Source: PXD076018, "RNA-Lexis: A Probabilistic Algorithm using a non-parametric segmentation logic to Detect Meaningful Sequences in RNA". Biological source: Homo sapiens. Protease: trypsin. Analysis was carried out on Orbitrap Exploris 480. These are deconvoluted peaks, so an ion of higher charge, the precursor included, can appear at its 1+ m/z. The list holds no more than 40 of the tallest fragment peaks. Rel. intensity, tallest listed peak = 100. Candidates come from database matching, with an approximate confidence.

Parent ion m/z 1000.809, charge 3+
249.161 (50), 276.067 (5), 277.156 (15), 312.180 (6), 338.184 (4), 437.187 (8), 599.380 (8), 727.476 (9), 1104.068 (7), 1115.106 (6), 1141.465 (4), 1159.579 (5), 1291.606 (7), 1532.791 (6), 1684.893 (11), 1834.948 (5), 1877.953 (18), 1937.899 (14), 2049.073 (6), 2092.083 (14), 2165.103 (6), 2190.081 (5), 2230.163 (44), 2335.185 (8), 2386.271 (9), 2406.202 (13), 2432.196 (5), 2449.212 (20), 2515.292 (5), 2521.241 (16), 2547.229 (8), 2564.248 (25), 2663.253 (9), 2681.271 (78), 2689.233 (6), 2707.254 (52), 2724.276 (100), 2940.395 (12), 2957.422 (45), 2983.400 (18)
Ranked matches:
* YIC(+57.02)DNQDTISSK(+43.01)LKEC(+57.02)C(+57.02)DKPLLEK: 0.30
Neutral mass: 2999.405 Da
Assignments: a2 (249.16), int(C(+57.02)D) (276.07), b2 (277.16), b3 (437.19), y5 (599.38), y6 (727.48), y18++ (1104.07), y19-NH3++ (1159.58), y10 (1291.61), y12 (1532.79), y15 (1877.95), y17 (2092.08), y18-NH3 (2190.08), y19 (2335.19), y20-NH3 (2432.20), y20 (2449.21), y21-NH3 (2547.23), y21 (2564.25), b22-H2O (2707.25), y22 (2724.28)